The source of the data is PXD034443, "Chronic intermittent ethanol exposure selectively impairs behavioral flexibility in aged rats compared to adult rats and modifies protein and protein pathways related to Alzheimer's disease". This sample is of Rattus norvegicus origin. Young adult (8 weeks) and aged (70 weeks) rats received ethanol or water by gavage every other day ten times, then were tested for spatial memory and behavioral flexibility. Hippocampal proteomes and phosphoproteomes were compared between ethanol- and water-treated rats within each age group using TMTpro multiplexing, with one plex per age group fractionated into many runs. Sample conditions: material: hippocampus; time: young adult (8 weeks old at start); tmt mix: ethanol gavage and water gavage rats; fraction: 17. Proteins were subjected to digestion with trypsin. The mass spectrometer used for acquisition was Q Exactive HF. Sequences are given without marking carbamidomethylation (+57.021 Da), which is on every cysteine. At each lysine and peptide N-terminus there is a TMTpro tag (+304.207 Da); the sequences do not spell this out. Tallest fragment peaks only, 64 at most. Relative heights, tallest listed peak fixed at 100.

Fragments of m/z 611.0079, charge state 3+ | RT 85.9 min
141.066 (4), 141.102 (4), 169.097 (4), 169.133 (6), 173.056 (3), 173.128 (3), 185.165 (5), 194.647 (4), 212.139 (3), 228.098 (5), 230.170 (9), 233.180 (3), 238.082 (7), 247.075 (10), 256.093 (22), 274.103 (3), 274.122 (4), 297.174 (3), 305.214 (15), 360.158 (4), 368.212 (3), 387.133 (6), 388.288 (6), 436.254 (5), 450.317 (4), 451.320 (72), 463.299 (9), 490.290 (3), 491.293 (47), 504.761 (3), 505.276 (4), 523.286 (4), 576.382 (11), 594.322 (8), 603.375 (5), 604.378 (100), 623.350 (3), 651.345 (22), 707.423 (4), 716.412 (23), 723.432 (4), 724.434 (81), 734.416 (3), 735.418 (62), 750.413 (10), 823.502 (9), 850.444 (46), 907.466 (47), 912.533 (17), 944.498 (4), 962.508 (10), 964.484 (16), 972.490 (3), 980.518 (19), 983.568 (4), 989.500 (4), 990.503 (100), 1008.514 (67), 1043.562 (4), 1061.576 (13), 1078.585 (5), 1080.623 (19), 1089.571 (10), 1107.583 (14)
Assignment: WLMDGTVLCK
Confidence in the match: secure, 99%
PTMs: only the fixed ones; Formula: C70[13C]14H137N15[15N]4O21S2; Theoretical neutral mass: 1830.0029 Da; Precursor error: -0.6 ppm; Intensity explained: 75%; Protein's organism: Rattus norvegicus; Stretches of unproven order: L8-C9
Ions assigned: b6-H2O at 990.503, b2 at 604.378, y3 at 724.434, y1 at 451.320, b6 at 1008.514, b3 at 735.418, b1 at 491.293, b5 at 907.466, b4 at 850.444, internal-DGT-H2O at 256.093, a6 at 980.518, intact tag at 305.214, b7 at 1107.583, a2 at 576.382, internal-MD at 247.075, b7-H2O at 1089.571, y4 at 823.502, a1 at 463.299, y2-NH3 at 594.322, y7-H2O at 1078.585, a3 at 707.423, internal-LC at 274.122, internal-LMD at 360.158, internal-DG at 173.056, internal-DGT at 274.103